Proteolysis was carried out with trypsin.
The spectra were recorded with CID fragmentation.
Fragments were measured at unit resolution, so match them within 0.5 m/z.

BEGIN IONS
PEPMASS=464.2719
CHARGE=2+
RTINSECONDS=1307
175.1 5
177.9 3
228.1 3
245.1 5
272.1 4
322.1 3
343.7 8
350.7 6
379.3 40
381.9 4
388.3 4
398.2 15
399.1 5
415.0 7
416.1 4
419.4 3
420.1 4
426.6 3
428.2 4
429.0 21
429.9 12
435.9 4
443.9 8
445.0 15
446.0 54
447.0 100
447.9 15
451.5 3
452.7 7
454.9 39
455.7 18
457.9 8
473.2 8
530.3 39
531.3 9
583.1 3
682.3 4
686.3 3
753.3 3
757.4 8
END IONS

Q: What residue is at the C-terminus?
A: R = arginine.

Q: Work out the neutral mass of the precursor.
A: 926.529 Da, the result of (m/z minus 1.00728) times 2.

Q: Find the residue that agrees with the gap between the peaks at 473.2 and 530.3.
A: Delta = 57.1; match: glycine (G) (residue mass 57.0).

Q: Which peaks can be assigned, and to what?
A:
y1+ 175.1
y8++ 350.7
b5+ 398.2
b5+ isotope 399.1
precursor-H2O++ 454.9
y5+ 473.2
y6+ 530.3
y6+ isotope 531.3
b9+ 682.3

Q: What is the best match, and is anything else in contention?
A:
* VGAAVGAGVAR	very high, 98%